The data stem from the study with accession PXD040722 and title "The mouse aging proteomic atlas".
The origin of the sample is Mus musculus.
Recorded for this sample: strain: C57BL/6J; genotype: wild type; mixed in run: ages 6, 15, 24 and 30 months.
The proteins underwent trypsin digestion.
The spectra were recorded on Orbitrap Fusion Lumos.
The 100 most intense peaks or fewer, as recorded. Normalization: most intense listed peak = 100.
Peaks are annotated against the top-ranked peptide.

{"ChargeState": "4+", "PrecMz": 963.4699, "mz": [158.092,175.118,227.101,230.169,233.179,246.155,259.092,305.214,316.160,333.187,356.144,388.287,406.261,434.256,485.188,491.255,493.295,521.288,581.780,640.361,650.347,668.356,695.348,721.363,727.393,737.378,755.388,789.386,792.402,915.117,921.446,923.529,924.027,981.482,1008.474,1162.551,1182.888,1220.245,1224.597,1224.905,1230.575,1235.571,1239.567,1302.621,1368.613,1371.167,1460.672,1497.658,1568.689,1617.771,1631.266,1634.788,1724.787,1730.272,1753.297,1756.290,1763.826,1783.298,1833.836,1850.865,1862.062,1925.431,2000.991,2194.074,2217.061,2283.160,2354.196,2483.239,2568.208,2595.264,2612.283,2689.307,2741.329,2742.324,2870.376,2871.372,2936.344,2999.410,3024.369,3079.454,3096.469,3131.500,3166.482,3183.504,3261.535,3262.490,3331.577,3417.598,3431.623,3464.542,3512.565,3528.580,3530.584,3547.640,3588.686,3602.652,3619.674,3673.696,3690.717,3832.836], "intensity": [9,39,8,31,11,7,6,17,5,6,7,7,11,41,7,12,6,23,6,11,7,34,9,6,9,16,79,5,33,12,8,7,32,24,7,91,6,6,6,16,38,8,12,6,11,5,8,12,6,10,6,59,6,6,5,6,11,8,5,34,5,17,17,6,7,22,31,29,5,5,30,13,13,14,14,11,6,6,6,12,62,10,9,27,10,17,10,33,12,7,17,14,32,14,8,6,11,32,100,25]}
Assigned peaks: [(175.118, "y(1)"), (246.155, "y(2)"), (333.187, "y(3)"), (491.255, "y(5)"), (721.363, "y(7)"), (792.402, "y(8)"), (921.446, "y(9)"), (1008.474, "y(10)"), (1162.551, "y(12)"), (581.780, "y(12) 2+"), (695.348, "y(14) 2+"), (789.386, "y(16) 2+"), (1634.788, "y(17)"), (1763.826, "y(18)"), (1850.865, "y(19)"), (2283.160, "y(20)"), (2354.196, "y(21)"), (2483.239, "y(22)"), (2612.283, "y(23)"), (2741.329, "y(24)"), (1371.167, "y(24) 2+"), (2870.376, "y(25)"), (2999.410, "y(26)"), (3096.469, "y(27)"), (3183.504, "y(28)"), (3417.598, "y(30)"), (434.256, "b(1)"), (521.288, "b(2)"), (668.356, "b(3)"), (755.388, "b(4)"), (981.482, "b(6)"), (1239.567, "b(8)"), (1368.613, "b(9)"), (1497.658, "b(10)"), (1568.689, "b(11)"), (2000.991, "b(12)"), (2217.061, "b(14)"), (2689.307, "b(19)"), (3261.535, "b(25)"), (1631.266, "b(25) 2+"), (3431.623, "b(27)"), (158.092, "y(1)-NH3"), (316.160, "y(3)-NH3"), (1617.771, "y(17)-NH3"), (1833.836, "y(19)-NH3"), (2595.264, "y(23)-NH3"), (3079.454, "y(27)-NH3"), (3166.482, "y(28)-NH3"), (650.347, "b(3)-H2O"), (737.378, "b(4)-H2O"), (3588.686, "b(29)-NH3"), (406.261, "a(1)"), (493.295, "a(2)"), (640.361, "a(3)"), (727.393, "a(4)"), (227.101, "int PE"), (259.092, "int EE"), (356.144, "int PEE"), (485.188, "int PEEE"), (305.214, "intact tag"), (2742.324, "y(24) isotope"), (2871.372, "y(25) isotope")]
Putative peptide: (tmtpro)-ESFSPEEEEEAK(tmtpro)SEGTSARPGSEAMVASSAR
Chance of being right: 0.99
Elemental formula: C147[13C]14H258N40[15N]4O62S
Calculated mass: 3849.8460 Da
Error: +1.2 ppm
Matched intensity: 66%
Protein's organism: Mus musculus
Measured neutral mass: 3849.850 Da